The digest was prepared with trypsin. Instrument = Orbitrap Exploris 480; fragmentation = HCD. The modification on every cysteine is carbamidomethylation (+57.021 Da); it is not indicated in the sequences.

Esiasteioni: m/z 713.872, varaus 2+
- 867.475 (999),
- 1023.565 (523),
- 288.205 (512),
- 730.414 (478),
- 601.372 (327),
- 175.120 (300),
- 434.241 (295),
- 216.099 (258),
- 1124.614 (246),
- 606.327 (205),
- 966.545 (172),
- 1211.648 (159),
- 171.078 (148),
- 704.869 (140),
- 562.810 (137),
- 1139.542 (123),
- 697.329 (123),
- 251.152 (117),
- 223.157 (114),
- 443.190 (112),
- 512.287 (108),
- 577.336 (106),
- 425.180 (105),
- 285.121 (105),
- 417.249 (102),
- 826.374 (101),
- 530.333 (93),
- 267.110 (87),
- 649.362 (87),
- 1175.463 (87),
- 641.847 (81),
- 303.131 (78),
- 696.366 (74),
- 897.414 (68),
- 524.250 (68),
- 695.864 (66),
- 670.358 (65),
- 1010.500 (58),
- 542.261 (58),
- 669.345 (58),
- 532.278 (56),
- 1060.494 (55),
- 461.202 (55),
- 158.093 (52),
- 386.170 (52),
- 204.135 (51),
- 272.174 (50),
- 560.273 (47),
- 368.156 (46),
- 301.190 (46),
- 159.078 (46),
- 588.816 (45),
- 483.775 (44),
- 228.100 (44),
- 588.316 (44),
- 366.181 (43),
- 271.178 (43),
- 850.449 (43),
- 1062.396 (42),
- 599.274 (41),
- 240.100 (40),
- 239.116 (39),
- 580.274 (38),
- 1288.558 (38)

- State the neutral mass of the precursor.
  The m/z less the proton mass (1.00728), all multiplied by 2, is 1425.729 Da.

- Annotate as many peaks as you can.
  175.12 = y_1 +R, 288.21 = y_2 +L, 417.25 = y_3 +E, 530.33 = y_4 +L, 601.37 = y_5 +A, 730.41 = y_6 +E, 867.48 = y_7 +H, 434.24 = y_7 2+, 966.55 = y_8 +V, 483.78 = y_8 2+, 1023.57 = y_9 +G, 512.29 = y_9 2+, 1124.61 = y_10 +T, 562.81 = y_10 2+, 1211.65 = y_11 +S, 606.33 = y_11 2+, 641.85 = y_12 2+ +A, 670.36 = y_13 2+ +G, 216.10 = b_3 +SGA, 303.13 = b_4 +S, 461.20 = b_6 +TG, 560.27 = b_7 +V, 697.33 = b_8 +H, 826.37 = b_9 +E, 897.41 = b_10 +A, 1010.50 = b_11 +L, 1139.54 = b_12 +E, 158.09 = y_1-NH3, 271.18 = y_2-NH3, 850.45 = y_7-NH3, 285.12 = b_4-H2O, 386.17 = b_5-H2O, 443.19 = b_6-H2O, 542.26 = b_7-H2O, 532.28 = a_7, 704.87 = parent-H2O 2+, 159.08 = internal AS, 239.12 = internal HE-CO, 267.11 = internal HE, 366.18 = internal VHE

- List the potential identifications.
  SGASTGVHEALELR
Match probability: 99%
Also possible: none found